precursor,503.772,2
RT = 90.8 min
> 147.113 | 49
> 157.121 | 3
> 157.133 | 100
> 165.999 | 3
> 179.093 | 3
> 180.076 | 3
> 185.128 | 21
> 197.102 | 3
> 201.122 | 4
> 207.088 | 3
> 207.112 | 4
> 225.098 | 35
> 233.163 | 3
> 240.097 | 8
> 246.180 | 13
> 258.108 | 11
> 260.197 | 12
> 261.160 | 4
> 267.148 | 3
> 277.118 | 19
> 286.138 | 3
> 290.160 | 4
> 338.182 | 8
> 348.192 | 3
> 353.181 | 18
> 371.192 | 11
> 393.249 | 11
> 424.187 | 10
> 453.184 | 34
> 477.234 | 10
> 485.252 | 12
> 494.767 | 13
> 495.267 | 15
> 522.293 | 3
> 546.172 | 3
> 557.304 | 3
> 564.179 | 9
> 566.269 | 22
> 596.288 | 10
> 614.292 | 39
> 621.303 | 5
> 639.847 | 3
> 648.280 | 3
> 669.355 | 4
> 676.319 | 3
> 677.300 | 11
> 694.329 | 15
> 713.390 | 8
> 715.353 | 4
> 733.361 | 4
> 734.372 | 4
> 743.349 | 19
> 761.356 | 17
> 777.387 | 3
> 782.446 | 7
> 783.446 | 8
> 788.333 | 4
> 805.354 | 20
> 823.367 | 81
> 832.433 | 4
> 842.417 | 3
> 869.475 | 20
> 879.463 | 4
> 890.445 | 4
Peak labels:
mz,ion
147.113,y1 +K
246.180,y2 +V
393.249,y3 +F
522.293,y4 +E
669.355,y5 +F
782.446,y6 +I
869.475,y7 +S
225.098,b2 +HS
338.182,b3 +I
485.252,b4 +F
614.292,b5 +E
761.356,b6 +F
207.088,b2-18
743.349,b6-18
842.417,b7-18
197.102,a2
733.361,a6
494.767,parent-18^2+
348.192,internal SIF
424.187,internal FEF
477.234,internal SIFE
495.267,parent-18^2+ iso1
Proposed sequence: HSIFEFVK (0.99)
Calculated mass: 1005.5284 Da
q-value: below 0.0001

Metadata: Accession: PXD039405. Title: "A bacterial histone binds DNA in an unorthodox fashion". Conditions of this sample: organism: Bdellovibrio bacteriovorus; material: cells; extract: whole cell extract; method: Q Exactive, HCD, 120 min gradient. Peptides were generated by digestion with trypsin. Fragmentation mode: HCD.